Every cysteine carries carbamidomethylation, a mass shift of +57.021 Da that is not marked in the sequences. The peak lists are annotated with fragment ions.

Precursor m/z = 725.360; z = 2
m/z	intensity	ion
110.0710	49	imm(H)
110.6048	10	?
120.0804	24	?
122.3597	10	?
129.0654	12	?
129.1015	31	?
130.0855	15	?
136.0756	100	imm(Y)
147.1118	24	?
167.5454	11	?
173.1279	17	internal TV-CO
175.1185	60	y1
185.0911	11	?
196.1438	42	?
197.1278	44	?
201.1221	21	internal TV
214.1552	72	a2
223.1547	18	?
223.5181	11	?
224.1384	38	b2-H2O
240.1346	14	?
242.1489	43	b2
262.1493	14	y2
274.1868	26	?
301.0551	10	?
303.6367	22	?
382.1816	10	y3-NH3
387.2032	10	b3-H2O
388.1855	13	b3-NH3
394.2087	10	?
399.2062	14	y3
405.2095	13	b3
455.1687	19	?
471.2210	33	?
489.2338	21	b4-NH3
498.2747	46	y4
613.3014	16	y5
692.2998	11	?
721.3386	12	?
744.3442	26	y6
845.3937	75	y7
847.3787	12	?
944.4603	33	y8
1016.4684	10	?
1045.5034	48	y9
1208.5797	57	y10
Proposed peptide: QLYTVTMDVHSR (firm)
Molecular formula: C62H100N18O20S; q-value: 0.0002; Protein's organism: Homo sapiens; Measured neutral mass: 1448.705 Da; Order taken from the database: Q1-L2

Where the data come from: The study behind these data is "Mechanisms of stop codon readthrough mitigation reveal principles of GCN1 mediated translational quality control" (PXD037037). The study covers Caenorhabditis elegans and Homo sapiens. Enzyme: trypsin. The measurements used Q Exactive HF as the mass spectrometer and HCD for fragmentation.